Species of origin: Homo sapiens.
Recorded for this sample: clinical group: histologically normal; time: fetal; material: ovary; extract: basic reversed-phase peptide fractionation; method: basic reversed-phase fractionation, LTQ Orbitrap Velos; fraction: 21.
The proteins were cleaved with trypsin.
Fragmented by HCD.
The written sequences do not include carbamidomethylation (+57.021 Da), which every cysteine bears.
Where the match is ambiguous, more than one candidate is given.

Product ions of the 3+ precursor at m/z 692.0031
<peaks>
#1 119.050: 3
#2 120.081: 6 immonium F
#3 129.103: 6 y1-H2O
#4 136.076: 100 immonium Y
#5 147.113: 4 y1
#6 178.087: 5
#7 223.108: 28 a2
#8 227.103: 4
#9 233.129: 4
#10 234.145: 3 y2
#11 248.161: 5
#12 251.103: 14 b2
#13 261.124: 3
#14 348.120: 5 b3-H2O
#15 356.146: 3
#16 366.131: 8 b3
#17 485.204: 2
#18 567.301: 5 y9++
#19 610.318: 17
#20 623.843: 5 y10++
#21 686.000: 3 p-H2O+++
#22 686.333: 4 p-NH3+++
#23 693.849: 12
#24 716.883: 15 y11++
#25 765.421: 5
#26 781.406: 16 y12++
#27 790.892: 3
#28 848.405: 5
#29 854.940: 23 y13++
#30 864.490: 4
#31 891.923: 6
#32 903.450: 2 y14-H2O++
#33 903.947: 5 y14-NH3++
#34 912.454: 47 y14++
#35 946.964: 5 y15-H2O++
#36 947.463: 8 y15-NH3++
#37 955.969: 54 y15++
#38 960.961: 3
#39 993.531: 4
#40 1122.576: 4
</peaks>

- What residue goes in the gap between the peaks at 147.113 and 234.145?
  Measured gap 87.032 versus residue mass 87.032: a match to serine (S).

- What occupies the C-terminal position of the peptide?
  K, that is, lysine.

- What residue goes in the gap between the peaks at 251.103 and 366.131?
  It works out to 115.028, which fits aspartate (D) (residue mass 115.027).

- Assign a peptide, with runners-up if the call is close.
  YSDFEWLRSELERESK
Posterior probability: 0.99

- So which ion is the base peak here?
  At m/z 136.076: immonium Y, corresponding to the immonium ion of tyrosine.

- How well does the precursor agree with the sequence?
  Calculated m/z 692.0007 implies an error of +3.4 ppm.

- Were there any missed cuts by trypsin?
  n = 2; after R8 and R13.

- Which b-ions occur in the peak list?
  b2 and b3.